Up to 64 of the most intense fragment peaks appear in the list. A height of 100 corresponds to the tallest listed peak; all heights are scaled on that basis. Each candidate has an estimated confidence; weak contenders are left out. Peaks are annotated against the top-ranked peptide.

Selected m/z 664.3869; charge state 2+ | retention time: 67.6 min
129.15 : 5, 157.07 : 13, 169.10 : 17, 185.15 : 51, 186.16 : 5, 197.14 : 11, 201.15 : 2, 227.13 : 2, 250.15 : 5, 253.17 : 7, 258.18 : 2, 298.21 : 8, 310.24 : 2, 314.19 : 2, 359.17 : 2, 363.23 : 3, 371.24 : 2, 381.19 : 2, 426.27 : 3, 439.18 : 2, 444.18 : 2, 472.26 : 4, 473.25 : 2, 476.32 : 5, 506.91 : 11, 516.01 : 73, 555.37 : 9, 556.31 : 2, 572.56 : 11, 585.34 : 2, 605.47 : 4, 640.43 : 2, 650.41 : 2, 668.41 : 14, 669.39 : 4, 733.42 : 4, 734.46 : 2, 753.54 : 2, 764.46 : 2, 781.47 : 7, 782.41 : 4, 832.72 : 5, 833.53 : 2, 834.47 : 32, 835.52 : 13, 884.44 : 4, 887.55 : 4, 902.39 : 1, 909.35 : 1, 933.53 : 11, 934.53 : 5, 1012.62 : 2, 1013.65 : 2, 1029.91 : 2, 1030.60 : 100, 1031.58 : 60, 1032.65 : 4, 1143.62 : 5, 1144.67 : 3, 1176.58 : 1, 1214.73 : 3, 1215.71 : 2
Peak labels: 250.15 y2 +CK | 363.23 y3 +I | 605.47 y5 +EL | 733.42 y6 +Q | 834.47 y7 +T | 933.53 y8 +V | 1030.60 y9 +P | 516.01 y9^2 | 1143.62 y10 +I | 572.56 y10^2 | 1214.73 y11 +A | 185.15 b2 +IA | 298.21 b3 +I | 129.15 y1-H2O | 1012.62 y9-H2O | 506.91 y9-H2O^2 | 157.07 a2 | 734.46 y6+i | 934.53 y8+i | 1013.65 y9-H2O+i | 1031.58 y9+i | 1144.67 y10+i | 1215.71 y11+i
Putative peptide: IAIPVTQELICK
Match confidence: very strong, 99%
Calculated monoisotopic mass: 1326.7581 Da
Precursor mass error: +0.9 ppm
Intensity explained: 72%
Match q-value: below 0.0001
From protein: Inositol 1,4,5-trisphosphate-gated calcium channel ITPR3 (Itpr3, P70227)
Residues: 643-654
Protein's organism: Mus musculus
Precursor neutral mass: 1326.759 Da

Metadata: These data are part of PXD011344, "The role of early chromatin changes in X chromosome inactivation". The sample analysed here came from Mus musculus. Conditions of this sample: strain: TX1072 female embryonic stem cell line or derived clone; material: embryonic stem cell nuclear extract; extract: anti-FLAG immunoprecipitation, on-bead digest. Digestion was done with trypsin. Fragmentation was carried out by HCD, with Orbitrap Fusion as the instrument. Low-resolution MS/MS; allow 0.5 m/z on fragment masses.